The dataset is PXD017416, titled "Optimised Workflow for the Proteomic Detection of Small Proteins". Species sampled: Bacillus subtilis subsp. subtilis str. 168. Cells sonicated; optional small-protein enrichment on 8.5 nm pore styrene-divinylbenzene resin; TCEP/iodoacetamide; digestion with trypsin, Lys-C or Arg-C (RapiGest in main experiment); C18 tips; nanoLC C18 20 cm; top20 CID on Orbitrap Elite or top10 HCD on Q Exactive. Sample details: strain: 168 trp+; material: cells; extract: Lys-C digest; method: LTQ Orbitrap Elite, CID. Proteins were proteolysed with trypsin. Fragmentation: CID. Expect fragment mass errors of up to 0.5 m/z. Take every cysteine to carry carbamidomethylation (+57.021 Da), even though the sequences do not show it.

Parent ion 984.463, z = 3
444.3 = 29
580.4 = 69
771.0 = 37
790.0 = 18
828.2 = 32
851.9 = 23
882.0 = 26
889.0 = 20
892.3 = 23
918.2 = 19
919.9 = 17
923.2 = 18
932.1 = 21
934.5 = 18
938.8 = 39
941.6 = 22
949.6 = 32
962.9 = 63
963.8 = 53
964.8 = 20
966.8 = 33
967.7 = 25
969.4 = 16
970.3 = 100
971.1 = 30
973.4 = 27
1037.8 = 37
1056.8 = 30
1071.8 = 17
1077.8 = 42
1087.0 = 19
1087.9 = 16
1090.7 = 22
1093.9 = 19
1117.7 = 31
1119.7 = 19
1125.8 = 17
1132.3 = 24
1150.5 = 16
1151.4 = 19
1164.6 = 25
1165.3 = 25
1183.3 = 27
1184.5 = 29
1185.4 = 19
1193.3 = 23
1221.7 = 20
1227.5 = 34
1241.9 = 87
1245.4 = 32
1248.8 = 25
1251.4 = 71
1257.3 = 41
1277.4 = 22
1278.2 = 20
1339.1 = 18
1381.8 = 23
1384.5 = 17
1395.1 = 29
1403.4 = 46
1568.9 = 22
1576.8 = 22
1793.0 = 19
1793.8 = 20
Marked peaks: nothing assigned
Top candidate: no confident match